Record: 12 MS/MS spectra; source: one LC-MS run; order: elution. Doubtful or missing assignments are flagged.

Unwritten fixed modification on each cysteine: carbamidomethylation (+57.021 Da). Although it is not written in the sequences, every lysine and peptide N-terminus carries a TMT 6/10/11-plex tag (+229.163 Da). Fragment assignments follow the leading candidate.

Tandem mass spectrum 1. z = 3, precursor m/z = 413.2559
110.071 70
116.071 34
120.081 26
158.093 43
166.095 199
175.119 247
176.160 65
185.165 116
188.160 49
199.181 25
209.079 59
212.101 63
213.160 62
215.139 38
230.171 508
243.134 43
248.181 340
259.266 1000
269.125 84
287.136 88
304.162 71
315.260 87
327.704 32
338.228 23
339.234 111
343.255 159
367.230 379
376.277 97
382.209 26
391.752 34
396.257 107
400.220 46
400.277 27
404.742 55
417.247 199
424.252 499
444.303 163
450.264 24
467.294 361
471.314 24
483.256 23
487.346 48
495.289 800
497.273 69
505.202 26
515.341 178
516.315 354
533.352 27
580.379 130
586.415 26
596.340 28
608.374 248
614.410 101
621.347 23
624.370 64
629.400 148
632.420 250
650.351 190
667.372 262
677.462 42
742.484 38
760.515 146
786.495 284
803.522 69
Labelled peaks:
175.119	y1 +R
304.162	y2 +E
417.247	y3 +I
516.315	y4 +V
629.400	y5 +I
742.484	y6 +L
367.230	b1 +H
424.252	b2 +G
495.289	b3 +A
608.374	b4 +L
158.093	y1-17
287.136	y2-17
400.220	y3-17
339.234	a1
396.257	a2
467.294	a3
580.379	a4
185.165	internal-IV-28
213.160	internal-IV
215.139	internal-IE-28
243.134	internal-IE
110.071	immonium H
230.171	intact tag
What it could be:
* HGALIVIER with an M+1 precursor | strong
Elemental formula: C53[13C]4H98N15[15N]O14
Theoretical neutral mass: 1235.7553 Da
Share of listed intensity explained: 51%
Backbone bonds with an ion: 8 of 8

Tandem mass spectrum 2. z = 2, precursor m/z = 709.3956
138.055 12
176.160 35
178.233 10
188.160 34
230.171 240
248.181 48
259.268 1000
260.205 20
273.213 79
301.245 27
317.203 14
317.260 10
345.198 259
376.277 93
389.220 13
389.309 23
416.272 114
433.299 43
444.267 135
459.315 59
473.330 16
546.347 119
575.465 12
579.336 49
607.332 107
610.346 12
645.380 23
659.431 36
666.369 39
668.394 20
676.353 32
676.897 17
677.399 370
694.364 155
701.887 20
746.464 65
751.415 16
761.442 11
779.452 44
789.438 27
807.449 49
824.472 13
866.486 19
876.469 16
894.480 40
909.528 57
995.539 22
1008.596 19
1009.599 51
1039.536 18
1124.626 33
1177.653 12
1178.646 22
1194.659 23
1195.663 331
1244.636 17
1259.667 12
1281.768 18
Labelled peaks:
376.277	y1 +K
610.346	y3 +SM(ox)
345.198	b1 +D
444.267	b2 +V
607.332	b3 +Y
694.364	b4 +S
807.449	b5 +I
894.480	b6 +S
459.315	y2-64
546.347	y3-64
659.431	y4-64
746.464	y5-64
909.528	y6-64
1008.596	y7-64
676.353	b4-18
789.438	b5-18
876.469	b6-18
317.203	a1
416.272	a2
579.336	a3
666.369	a4
779.452	a5
866.486	a6
676.897	p-64^2+
230.171	intact tag
677.399	p-64^2+ 13C
1009.599	y7-64 13C
What it could be:
* DVYSISM(ox)K with an M+1 precursor | very strong
Elemental formula: C57[13C]8H107N11[15N]2O19S
Theoretical neutral mass: 1415.7736 Da
Share of listed intensity explained: 53%
Backbone bonds with an ion: 7 of 7

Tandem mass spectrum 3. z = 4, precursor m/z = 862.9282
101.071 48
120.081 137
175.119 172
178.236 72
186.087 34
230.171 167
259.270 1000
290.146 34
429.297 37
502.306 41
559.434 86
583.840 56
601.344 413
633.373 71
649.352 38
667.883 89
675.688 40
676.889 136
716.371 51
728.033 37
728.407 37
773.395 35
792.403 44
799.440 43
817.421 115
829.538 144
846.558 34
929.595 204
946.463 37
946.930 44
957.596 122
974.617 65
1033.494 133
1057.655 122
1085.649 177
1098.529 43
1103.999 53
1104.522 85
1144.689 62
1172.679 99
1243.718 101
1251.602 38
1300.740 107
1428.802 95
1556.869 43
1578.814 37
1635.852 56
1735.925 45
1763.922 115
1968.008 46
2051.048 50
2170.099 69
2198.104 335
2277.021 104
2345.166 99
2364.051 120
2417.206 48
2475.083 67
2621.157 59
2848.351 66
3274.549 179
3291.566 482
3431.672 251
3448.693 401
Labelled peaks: no assignments
What it could be: unknown

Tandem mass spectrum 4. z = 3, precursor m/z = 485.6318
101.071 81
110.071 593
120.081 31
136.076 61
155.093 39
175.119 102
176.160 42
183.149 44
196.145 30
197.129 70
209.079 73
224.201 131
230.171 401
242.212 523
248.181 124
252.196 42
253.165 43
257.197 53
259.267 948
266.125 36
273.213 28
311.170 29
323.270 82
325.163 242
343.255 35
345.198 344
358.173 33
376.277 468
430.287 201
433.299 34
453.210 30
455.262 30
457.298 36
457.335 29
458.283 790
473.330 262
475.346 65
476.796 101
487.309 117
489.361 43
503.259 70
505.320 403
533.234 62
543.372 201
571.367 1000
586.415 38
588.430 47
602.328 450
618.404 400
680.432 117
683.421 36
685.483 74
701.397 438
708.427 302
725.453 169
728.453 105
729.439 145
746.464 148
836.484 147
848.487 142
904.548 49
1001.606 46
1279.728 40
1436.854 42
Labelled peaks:
376.277	y1 +K
505.320	y2 +E
253.165	y2^2+
618.404	y3 +L
746.464	y4 +Q
345.198	b1 +D
458.283	b2 +L
571.367	b3 +I
708.427	b4 +H
836.484	b5 +Q
487.309	y2-18
728.453	y4-18
729.439	y4-17
430.287	a2
543.372	a3
680.432	a4
266.125	internal-HQ
101.071	immonium Q
110.071	immonium H
230.171	intact tag
What it could be:
* DLIHQLEK with an M+1 precursor | very strong
Elemental formula: C60[13C]8H114N14[15N]2O18
Theoretical neutral mass: 1452.8706 Da
Share of listed intensity explained: 54%
Backbone bonds with an ion: 7 of 7

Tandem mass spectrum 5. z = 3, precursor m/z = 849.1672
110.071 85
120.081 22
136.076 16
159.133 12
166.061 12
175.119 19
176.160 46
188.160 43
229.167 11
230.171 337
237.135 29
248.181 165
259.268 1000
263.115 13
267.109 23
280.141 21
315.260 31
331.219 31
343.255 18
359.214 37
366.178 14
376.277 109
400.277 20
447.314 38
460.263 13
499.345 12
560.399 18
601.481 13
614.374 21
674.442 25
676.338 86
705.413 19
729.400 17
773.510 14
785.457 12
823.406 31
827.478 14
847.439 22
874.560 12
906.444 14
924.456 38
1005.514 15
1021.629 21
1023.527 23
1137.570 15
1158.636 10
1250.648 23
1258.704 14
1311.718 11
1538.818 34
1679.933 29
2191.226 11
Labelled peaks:
376.277	y1 +K
705.413	y5
343.255	b1 +L
400.277	b2 +G
499.345	b3 +V
614.374	b4 +N(deam)
729.400	b5 +D
315.260	a1
230.171	intact tag
What it could be:
* LGVN(deam)DVTKPVNELSGGQK with an M+2 precursor | moderate
* LGVNDVTKPVNELSGGQK with an M+3 precursor | very weak
Either deamidation, or the instrument picked a heavier isotope.

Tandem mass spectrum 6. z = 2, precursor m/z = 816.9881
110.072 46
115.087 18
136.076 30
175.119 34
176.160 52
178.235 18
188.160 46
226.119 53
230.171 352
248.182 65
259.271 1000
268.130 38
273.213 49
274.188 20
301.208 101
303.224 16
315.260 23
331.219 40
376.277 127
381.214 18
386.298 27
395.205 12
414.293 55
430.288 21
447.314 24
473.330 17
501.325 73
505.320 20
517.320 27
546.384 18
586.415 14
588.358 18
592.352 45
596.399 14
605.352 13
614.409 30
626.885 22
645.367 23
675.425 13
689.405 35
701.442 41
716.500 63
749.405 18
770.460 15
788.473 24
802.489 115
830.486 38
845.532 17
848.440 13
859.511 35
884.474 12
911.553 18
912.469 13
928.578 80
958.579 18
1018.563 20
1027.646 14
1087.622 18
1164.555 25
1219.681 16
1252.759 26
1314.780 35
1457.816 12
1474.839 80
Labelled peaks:
376.277	y1 +K
505.320	y2 +E
592.352	y3 +S
802.489	y5 +PL
1018.563	y7 +SE
301.208	b1 +A
414.293	b2 +I
501.325	b3 +S
614.409	b4 +L
701.442	b5 +S
830.486	b6 +E
596.399	b4-18
273.213	a1
386.298	a2
473.330	a3
586.415	a4
230.171	intact tag
What it could be:
* AISLSEPLSEK with an M+1 precursor | very strong
Elemental formula: C67[13C]8H128N14[15N]2O23
Theoretical neutral mass: 1630.9547 Da
Share of listed intensity explained: 33%
Backbone bonds with an ion: 9 of 10

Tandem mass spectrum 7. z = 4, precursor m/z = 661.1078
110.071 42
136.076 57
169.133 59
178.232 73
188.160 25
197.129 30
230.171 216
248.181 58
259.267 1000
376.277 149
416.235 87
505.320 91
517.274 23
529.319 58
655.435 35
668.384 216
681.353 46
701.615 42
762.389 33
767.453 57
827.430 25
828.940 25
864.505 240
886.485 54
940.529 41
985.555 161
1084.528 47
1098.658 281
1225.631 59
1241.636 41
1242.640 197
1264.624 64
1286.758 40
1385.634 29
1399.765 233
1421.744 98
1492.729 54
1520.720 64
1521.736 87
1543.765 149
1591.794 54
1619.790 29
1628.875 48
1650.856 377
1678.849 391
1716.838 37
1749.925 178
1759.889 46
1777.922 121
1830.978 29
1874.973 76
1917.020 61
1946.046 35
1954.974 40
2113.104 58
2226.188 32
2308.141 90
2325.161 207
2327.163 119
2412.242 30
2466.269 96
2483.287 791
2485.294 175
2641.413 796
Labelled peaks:
376.277	y1 +K
505.320	y2 +E
668.384	y3 +Y
767.453	y4 +V
864.505	y5 +P
1543.765	y10
2113.104	y13 +PKD
2226.188	y14 +L
416.235	b2 +GE
529.319	b3 +L
1098.658	b6 +PKD
1399.765	b8 +WD
1678.849	b10 +QE(na)
1777.922	b11 +V
1874.973	b12 +P
1225.631	y8-17
1650.856	a10
1749.925	a11
2641.413	p
136.076	immonium Y
230.171	intact tag
What it could be:
* GELPKDWDQEVPVYEK with a sodium ion in place of a proton (+21.982 Da); the site is not settled | strong

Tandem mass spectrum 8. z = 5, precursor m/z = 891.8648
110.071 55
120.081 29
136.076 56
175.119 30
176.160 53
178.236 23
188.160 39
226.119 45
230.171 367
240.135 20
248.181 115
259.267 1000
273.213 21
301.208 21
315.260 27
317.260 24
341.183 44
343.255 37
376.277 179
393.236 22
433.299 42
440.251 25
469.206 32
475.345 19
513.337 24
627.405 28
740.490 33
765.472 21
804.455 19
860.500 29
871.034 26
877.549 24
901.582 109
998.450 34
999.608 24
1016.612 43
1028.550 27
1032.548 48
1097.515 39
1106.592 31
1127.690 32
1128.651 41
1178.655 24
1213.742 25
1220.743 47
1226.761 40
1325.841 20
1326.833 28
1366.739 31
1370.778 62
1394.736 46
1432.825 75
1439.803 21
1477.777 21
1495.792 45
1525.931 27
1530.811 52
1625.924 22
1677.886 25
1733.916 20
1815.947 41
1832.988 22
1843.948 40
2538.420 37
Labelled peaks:
175.119	y1 +R
901.582	y6
1016.612	y7 +N(deam)
1733.916	y14
1832.988	y15 +V
301.208	b1 +A
627.405	b4 +VVQ
740.490	b5 +I
877.549	b6 +H
1128.651	b9 +HGG
1370.778	b11 +IE
1530.811	b12 +C
1843.948	b15 +PSE
1028.550	b17^2+ +LV
1815.947	y15-17
273.213	a1
110.071	immonium H
120.081	immonium F
230.171	intact tag
What it could be:
* AVVQIHHGGIECPSELVPQQDVVGPSDVFDN(deam)GKQIAR | strong
Elemental formula: C189[13C]8H314N52[15N]2O61S
Theoretical neutral mass: 4454.3058 Da
Share of listed intensity explained: 29%
Backbone bonds with an ion: 14 of 36

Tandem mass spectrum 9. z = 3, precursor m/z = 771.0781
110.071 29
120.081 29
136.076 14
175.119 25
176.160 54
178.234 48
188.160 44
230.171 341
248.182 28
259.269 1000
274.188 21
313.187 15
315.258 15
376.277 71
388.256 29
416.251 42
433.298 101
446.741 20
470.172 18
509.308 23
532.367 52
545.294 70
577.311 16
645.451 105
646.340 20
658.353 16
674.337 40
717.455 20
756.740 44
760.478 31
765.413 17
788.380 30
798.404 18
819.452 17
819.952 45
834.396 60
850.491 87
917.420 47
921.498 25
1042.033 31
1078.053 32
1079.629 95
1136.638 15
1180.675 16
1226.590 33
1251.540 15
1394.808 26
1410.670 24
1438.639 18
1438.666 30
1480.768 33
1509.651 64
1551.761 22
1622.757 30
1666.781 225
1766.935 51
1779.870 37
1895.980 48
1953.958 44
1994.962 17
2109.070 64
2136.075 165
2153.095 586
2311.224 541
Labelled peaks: no assignments
What it could be: unidentified

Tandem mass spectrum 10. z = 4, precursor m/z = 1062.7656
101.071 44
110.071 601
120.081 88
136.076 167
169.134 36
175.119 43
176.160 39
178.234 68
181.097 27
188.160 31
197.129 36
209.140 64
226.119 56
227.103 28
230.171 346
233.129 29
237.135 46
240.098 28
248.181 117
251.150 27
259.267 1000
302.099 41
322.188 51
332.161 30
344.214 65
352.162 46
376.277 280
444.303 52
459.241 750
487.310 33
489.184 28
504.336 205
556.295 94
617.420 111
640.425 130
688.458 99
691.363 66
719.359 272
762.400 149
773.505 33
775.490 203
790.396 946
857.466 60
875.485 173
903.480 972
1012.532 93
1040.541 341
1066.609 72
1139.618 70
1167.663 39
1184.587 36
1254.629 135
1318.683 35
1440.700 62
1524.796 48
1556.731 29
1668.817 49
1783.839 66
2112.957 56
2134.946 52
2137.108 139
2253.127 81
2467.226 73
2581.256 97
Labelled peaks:
376.277	y1 +K
504.336	y2 +Q
617.420	y3 +I
688.458	y4 +A
775.490	y5 +S
1066.609	y7 +YQ
1167.663	y8 +T
1318.683	y9 +E(na)
2137.108	y16
2581.256	y20
344.214	b1 +N
459.241	b2 +D
556.295	b3 +P
719.359	b4 +Y
790.396	b5 +A
903.480	b6 +L
1040.541	b7 +H
1139.618	b8 +V
487.310	y2-17
691.363	a4
762.400	a5
875.485	a6
209.140	internal-HV-28
237.135	internal-HV
251.150	internal-LH
322.188	internal-ALH
332.161	internal-PYA
101.071	immonium Q
110.071	immonium H
136.076	immonium Y
230.171	intact tag
What it could be:
* NDPYALHVNGEIDDVDDITAEQLYETYQSAIQK + a sodium ion in place of a proton (+21.982 Da) (site open) | strong

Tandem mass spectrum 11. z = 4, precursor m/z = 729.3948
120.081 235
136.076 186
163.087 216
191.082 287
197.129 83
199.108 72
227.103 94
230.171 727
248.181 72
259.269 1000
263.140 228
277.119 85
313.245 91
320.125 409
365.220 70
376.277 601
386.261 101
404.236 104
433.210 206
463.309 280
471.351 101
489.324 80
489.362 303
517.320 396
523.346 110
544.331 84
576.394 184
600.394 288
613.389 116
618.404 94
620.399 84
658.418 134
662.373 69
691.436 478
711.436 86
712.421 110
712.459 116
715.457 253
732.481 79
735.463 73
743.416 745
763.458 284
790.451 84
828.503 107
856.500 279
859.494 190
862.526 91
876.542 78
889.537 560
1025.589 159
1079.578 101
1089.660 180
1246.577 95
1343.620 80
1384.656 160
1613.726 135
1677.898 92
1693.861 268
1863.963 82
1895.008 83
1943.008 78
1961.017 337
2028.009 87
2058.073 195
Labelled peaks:
376.277	y1 +K
489.362	y2 +L
790.451	y5 +DDA
613.389	b4
712.459	b5 +V
859.494	b6 +M(ox)
1079.578	b8 +YG
471.351	y2-18
120.081	immonium F
136.076	immonium Y
230.171	intact tag
What it could be:
* LAQAVM(ox)YGAEIIAIDGNFDDALK with an M+2 precursor | strong
Elemental formula: C125[13C]8H212N28[15N]2O40S
Theoretical neutral mass: 2911.5407 Da
Share of listed intensity explained: 21%
Backbone bonds with an ion: 7 of 22

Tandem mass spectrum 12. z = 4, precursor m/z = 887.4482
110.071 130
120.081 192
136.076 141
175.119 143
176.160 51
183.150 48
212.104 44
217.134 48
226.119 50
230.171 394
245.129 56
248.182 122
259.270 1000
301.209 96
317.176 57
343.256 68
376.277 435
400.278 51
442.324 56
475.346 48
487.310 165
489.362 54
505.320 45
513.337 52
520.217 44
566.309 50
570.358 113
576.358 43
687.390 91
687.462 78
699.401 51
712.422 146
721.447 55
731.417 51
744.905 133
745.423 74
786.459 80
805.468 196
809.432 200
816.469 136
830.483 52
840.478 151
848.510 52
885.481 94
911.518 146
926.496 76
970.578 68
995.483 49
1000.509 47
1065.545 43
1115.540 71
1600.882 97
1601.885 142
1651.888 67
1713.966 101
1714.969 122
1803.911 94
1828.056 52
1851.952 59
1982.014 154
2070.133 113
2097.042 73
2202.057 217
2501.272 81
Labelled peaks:
376.277	y1 +K
505.320	y2 +E
848.510	y5 +PFV
1651.888	y11
1982.014	y14 +TND
2097.042	y15 +D
343.256	b1 +L
442.324	b2 +V
805.468	b5 +FTD
487.310	y2-18
110.071	immonium H
120.081	immonium F
230.171	intact tag
What it could be:
* LVFTDPFFDHDTNDFEEELRPFVEK with an M+2 precursor | strong
Elemental formula: C159[13C]8H240N34[15N]2O49
Theoretical neutral mass: 3543.7604 Da
Share of listed intensity explained: 28%
Backbone bonds with an ion: 9 of 24

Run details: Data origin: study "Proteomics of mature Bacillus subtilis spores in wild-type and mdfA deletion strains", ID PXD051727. The sample derives from Bacillus subtilis PY79. Sample details: strain: PY79; material: mature spores; extract: high pH reversed-phase peptide fraction; fraction: 4. enzyme=trypsin. The spectra were recorded on Orbitrap Fusion.